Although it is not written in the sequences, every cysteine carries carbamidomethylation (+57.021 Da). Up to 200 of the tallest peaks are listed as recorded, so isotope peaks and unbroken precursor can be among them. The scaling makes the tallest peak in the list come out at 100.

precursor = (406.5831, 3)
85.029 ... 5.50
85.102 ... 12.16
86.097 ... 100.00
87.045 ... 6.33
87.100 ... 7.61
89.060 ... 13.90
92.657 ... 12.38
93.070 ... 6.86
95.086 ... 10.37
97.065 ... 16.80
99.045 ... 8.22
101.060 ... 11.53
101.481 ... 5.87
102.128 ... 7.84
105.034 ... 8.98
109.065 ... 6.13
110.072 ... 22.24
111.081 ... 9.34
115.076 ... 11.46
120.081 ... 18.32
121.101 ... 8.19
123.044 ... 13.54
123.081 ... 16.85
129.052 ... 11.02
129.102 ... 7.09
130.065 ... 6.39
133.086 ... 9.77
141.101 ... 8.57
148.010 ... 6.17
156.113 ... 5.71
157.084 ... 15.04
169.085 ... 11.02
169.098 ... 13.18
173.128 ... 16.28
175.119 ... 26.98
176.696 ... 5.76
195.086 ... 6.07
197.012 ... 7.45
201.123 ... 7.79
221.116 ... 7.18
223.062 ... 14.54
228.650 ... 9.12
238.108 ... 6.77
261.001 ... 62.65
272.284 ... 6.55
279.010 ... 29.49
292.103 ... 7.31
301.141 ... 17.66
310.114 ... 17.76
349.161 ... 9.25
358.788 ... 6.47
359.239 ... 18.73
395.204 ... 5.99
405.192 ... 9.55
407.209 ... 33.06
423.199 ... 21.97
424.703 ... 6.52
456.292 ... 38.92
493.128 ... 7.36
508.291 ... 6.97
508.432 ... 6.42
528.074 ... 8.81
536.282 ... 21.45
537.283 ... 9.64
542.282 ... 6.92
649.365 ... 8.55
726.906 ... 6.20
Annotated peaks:
86.097	imm L/I
87.100	imm L/I 13C
110.072	imm H
175.119	y1
195.086	b2
228.650	y4 2+
292.103	b3-H2O
310.114	b3
359.239	y3
395.204	a4
423.199	b4
456.292	y4
536.282	b5
537.283	b5 13C
649.365	b6
Proposed sequence: HGDLLLLPALR - 99%
Chemical formula: C56H96N16O14
Mass error: -1.4 ppm
Matched intensity: 35%
Cleavages seen: 8 of 10
From protein: Beta-1,3-galactosyltransferase 6 (B3GALT6, Q96L58)
Protein's organism: Homo sapiens

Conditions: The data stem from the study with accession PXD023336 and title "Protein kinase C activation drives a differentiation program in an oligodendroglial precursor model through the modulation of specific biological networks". Origin (species): Homo sapiens. Recorded for this sample: strain: MO3.13 oligodendroglial cell line; material: cells; treatment: untreated control; medium: DMEM high glucose with 10% FBS. The protease used was trypsin. Which instrument and fragmentation? Q Exactive and HCD.